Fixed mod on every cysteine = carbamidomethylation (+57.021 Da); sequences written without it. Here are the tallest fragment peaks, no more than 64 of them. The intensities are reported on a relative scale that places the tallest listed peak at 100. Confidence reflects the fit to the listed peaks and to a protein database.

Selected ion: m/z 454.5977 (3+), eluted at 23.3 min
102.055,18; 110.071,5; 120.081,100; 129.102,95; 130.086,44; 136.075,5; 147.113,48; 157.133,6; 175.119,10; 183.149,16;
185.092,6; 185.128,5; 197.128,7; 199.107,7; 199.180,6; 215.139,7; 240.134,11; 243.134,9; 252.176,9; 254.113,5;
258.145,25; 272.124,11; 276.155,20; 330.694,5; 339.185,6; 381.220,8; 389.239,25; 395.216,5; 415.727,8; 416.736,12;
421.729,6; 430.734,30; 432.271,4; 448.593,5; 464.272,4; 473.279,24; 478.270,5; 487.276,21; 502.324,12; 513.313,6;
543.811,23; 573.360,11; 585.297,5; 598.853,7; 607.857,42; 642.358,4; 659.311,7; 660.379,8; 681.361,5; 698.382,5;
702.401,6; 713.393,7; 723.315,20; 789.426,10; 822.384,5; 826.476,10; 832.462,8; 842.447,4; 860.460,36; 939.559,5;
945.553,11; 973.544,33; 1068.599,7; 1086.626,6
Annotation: 147.11: y1 +K; 276.16: y2 +E; 389.24: y3 +L; 502.32: y4 +I; 573.36: y5 +A; 702.40: y6 +E; 607.86: y10^2+; 432.27: b3 +FKR; 660.38: b5 +VE; 330.69: b5^2+; 789.43: b6 +E; 395.22: b6^2+; 860.46: b7 +A; 430.73: b7^2+; 973.54: b8 +I; 487.28: b8^2+; 1086.63: b9 +L; 129.10: y1-H2O; 130.09: y1-NH3; 258.15: y2-H2O; 598.85: y10-H2O^2+; 842.45: b7-H2O; 421.73: b7-H2O^2+; 478.27: b8-H2O^2+; 832.46: a7; 945.55: a8; 448.59: precursor-H2O^3+; 157.13: AI-CO internal; 185.13: AI internal; 215.14: LE-CO internal; 243.13: LE internal; 513.31: KRVE internal; 102.06: imm(E); 120.08: imm(F)
Proposed sequence: FKRVEEAILEK
Assignment confidence: 0.99
Calculated mass: 1360.7715 Da
Precursor mass error: -0.1 ppm
Cleavages seen: 8 of 10
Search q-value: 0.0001
Observed mass: 1360.771 Da

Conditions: The sample derives from Homo sapiens. Conditions of this sample: material: right atrium biopsy; clinical group: mitral valve regurgitation; fraction: 9. Digestion of the proteins employed trypsin. MS2 spectra: HCD, acquired on Q Exactive.